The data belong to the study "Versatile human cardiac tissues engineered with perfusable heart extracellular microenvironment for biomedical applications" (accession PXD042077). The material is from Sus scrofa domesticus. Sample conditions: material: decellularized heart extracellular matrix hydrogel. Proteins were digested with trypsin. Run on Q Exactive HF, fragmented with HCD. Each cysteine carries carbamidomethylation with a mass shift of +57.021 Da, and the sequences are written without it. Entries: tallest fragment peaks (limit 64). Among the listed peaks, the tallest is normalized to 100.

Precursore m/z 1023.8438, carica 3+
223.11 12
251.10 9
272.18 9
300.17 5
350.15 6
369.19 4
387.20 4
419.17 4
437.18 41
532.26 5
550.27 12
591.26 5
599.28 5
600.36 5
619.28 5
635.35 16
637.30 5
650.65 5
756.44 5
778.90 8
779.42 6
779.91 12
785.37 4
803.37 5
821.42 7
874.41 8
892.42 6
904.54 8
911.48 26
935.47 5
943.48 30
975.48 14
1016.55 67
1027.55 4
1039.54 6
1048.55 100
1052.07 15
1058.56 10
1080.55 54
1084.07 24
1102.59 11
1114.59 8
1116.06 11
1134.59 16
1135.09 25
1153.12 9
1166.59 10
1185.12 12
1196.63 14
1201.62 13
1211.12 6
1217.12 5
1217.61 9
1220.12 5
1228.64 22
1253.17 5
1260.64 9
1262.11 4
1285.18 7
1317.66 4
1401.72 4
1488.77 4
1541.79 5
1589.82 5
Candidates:
1. SYWLSTTAPLPM[+15.9949]M[+15.9949]PVAEEEIRPYISR	90%
Mods: oxidation on M12 and oxidation on M13
Elemental formula: C138H213N33O42S2
Backbone bonds with an ion: 12 of 25
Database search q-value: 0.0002
Marked peaks: 1048.55 is y18-CH4SO++, 1016.55 is y8-NH3, 1080.55 is y18++, 437.18 is b3, 943.48 is y16-CH4SO++, 1135.09 is y20-CH4SO++ isotope, 1084.07 is y19-CH4SO++, 1228.64 is y22-CH4SO++, 1134.59 is y20-CH4SO++, 635.35 is y5, 975.48 is y16++, 779.91 is y13++, 550.27 is b4, 223.11 is a2, 1185.12 is y21-CH4SO++, 1116.06 is y19++, 1166.59 is y20++, 1260.64 is y22++, 272.18 is WL-CO internal, 251.10 is b2, 1217.61 is b11, 904.54 is y7, 350.15 is YW internal, 892.42 is b8-H2O, 300.17 is WL internal, 1541.79 is y13-NH3, 532.26 is b4-H2O, 1217.12 is y21++, 637.30 is b5, 619.28 is b5-H2O, 369.19 is WLS-H2O internal, 387.20 is WLS internal, 419.17 is b3-H2O